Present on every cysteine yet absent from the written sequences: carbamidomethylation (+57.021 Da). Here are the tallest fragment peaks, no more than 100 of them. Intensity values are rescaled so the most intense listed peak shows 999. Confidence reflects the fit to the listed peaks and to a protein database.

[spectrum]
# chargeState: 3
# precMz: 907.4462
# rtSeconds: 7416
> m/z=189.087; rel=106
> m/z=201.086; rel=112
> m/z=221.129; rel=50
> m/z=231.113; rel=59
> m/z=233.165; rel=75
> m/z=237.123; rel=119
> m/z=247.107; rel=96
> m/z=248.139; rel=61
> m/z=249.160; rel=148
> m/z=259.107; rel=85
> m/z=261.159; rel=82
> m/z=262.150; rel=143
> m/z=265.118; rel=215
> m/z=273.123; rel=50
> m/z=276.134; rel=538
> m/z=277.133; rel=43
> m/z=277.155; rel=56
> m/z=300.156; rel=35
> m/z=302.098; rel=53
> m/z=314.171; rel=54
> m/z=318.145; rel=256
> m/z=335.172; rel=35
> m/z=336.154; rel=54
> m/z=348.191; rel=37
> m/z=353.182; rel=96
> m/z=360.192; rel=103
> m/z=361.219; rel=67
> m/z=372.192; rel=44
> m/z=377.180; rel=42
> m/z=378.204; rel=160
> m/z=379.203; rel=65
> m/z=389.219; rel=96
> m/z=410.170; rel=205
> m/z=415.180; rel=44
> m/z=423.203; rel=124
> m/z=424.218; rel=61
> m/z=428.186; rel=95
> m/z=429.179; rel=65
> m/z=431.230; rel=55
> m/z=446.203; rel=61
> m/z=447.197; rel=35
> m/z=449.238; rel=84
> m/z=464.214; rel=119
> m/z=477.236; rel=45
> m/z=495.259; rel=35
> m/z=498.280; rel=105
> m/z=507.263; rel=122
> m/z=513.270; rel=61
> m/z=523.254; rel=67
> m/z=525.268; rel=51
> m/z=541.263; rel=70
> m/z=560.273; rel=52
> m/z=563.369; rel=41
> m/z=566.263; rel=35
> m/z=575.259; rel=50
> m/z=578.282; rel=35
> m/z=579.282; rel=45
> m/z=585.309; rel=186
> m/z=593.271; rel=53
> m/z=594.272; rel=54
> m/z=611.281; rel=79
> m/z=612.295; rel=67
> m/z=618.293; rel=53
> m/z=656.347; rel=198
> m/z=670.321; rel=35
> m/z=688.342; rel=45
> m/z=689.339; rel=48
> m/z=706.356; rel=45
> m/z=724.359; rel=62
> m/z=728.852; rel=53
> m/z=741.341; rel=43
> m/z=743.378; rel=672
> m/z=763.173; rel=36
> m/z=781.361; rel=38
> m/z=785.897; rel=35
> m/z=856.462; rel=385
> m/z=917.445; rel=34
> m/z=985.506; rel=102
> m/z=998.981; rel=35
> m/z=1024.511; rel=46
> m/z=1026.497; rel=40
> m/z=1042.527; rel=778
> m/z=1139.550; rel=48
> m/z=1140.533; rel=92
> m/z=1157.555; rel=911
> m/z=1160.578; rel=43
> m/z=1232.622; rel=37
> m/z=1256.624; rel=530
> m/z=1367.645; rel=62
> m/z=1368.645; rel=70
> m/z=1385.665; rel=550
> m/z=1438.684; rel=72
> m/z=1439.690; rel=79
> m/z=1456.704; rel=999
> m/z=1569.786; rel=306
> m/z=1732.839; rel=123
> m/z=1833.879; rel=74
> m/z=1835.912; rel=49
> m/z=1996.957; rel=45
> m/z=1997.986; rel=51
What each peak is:
189.087 → b2
201.086 → int. AE
233.165 → int. FL-CO
237.123 → int. YT-CO
247.107 → int. YT-H2O
248.139 → int. FQ-CO
249.160 → int. LY-CO
261.159 → int. FL
262.150 → y2
265.118 → int. YT
276.134 → int. FQ
277.155 → int. LY
300.156 → int. AEV
302.098 → int. DGE
314.171 → int. IAE
318.145 → b3-H2O
336.154 → b3
348.191 → int. YIA
360.192 → int. LYT-H2O
361.219 → y3
372.192 → y7++
377.180 → int. TFQ
378.204 → int. LYT
389.219 → int. QFL
415.180 → int. AEVD
423.203 → int. FQF
446.203 → b4-H2O
449.238 → int. TYIA
464.214 → b4
477.236 → int. YIAE
498.280 → y4
525.268 → int. FLYT
541.263 → int. LYTY
579.282 → y11++
585.309 → y5
593.271 → b5-H2O
611.281 → b5
656.347 → y6
706.356 → b6-H2O
724.359 → b6
728.852 → y14++
743.378 → y7
856.462 → y8
917.445 → y17++
985.506 → y9
998.981 → y18++
1024.511 → y10-H2O
1042.527 → y10
1139.550 → y11-H2O
1140.533 → y11-NH3
1157.555 → y11
1256.624 → y12
1367.645 → y13-H2O
1368.645 → y13-NH3
1385.665 → y13
1438.684 → y14-H2O
1439.690 → y14-NH3
1456.704 → y14
1569.786 → y15
1732.839 → y16
1833.879 → y17
1996.957 → y18
Rank 1: STFQFLYTYIAEVDGEISASHVSR
P(correct): 0.99
Formula: C123H182N30O40; Calculated monoisotopic mass: 2719.3130 Da; Precursor mass error: +1.4 ppm; Explained intensity: 82%; Cleavages seen: 21 of 23; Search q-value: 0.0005; Protein's organism: Ovis aries; Peptide ends: one end was not made by the enzyme; Residues the ladder does not order: S1-T2, S23-R24

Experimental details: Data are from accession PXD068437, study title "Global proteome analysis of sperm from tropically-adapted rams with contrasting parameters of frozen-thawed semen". The biological material was derived from Ovis aries. Sample details: strain: hair sheep. Protease: trypsin. Spectra were acquired on Q Exactive Plus.